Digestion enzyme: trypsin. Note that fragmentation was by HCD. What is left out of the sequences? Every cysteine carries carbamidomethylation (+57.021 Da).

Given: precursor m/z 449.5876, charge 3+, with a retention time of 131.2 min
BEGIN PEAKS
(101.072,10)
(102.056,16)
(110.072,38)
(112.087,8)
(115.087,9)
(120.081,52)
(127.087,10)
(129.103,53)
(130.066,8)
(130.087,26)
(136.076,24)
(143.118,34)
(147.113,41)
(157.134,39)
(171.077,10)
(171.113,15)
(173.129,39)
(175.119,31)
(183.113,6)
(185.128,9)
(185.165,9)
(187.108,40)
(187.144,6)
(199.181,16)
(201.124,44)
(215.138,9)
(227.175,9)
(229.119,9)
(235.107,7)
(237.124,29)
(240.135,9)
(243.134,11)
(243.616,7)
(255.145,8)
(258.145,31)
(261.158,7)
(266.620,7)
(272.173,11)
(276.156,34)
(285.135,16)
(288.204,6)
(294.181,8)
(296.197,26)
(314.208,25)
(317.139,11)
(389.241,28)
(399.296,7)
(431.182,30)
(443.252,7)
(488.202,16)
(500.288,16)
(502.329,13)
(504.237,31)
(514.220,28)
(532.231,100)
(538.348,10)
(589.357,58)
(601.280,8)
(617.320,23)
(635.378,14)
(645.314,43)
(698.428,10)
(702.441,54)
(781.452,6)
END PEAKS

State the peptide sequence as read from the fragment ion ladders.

The precursor m/z of 449.5876 at charge 3+ translates to a neutral mass of 1345.741 Da.

Reading the y ions from the C-terminus, with water plus a proton (19.018) as the start:
y1 147.113: +128.095 = K
y2 276.156: +129.043 = E
y3 389.241: +113.085 = L/I
y4 502.329: +113.088 = L/I
y5 589.357: +87.028 = S
y6 702.441: +113.084 = L/I
Step from the last y ion to MH+: 644.31 = a stretch of undetermined residues

From the N-terminus, the b series, with one proton (1.007) as its origin:
b2 317.139: +316.132 = perhaps C(+57.02) + R (order unknown)
b3 431.182: +114.043 = N
b4 532.231: +101.049 = T
b5 645.314: +113.083 = L/I

Together the steps give [316.132 Da]NTLLSLLEK, with each open stretch written as its mass. I and L are not distinguished.

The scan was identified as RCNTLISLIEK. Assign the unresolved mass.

Gap 316.132 -> RC(+57.02) (316.132)
Peptide mass: 1345.739 Da (calculated).

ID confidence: near certain, 99%
Peak annotations: 102.056 is immonium E; 112.087 is immonium R-NH3; 129.103 is y1-H2O; 130.066 is y2-NH3^2; 130.087 is y1-NH3; 147.113 is y1; 258.145 is y2-H2O; 266.620 is b4^2; 276.156 is y2; 296.197 is LIS-H2O internal; 314.208 is LIS internal; 317.139 is b2; 389.241 is y3; 431.182 is b3; 443.252 is SLIE internal; 502.329 is y4; 504.237 is a4; 514.220 is b4-H2O; 532.231 is b4; 589.357 is y5; 617.320 is a5; 645.314 is b5; 702.441 is y6